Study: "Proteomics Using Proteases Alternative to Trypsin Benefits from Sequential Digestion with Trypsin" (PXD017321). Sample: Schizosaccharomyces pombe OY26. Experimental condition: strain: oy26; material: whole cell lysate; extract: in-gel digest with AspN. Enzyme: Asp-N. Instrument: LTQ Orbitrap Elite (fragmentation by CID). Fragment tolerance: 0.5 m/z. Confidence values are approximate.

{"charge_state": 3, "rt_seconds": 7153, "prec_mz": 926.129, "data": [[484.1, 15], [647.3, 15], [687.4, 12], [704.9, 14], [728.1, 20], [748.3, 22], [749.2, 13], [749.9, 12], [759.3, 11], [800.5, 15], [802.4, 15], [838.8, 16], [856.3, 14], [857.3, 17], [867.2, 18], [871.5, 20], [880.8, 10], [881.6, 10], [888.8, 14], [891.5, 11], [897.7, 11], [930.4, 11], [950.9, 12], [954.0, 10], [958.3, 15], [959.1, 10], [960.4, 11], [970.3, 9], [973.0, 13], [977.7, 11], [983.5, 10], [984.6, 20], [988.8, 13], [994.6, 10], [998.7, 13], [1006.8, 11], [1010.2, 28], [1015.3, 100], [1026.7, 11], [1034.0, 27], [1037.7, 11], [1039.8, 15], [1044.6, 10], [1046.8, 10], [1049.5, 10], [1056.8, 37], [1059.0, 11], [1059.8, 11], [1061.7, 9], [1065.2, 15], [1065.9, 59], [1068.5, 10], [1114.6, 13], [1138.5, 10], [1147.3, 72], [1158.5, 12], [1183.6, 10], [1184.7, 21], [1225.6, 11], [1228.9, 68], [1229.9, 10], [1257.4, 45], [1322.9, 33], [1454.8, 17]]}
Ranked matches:
- DSRTQVLALENNIKEFGLTYYGMN (confidence 0.99)
Modified residues: none | Calculated mass: 2775.3538 Da | Share of listed intensity explained: 50% | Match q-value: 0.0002 | From protein: 3-isopropylmalate dehydratase (leu2, O14289) | Protein's organism: Schizosaccharomyces pombe | Observed mass: 2775.365 Da | Order not shown by the fragments: D1-V6, E10-I13, K14-F16, G17-L18, M23-N24
Fragment ions:
484.1: y(4)
647.3: y(5)
748.3: y(6)
687.4: b(6)
800.5: b(7)
871.5: b(8)
984.6: b(9)
1454.8: b(13)
728.1: b(13)²⁺
930.4: b(16)²⁺
1015.3: b(18)²⁺
1065.9: b(19)²⁺
1147.3: b(20)²⁺
1228.9: b(21)²⁺
1257.4: b(22)²⁺
1056.8: b(19)-H2O²⁺
1322.9: b(23)²⁺ or y(11)
749.2: y(6) isotope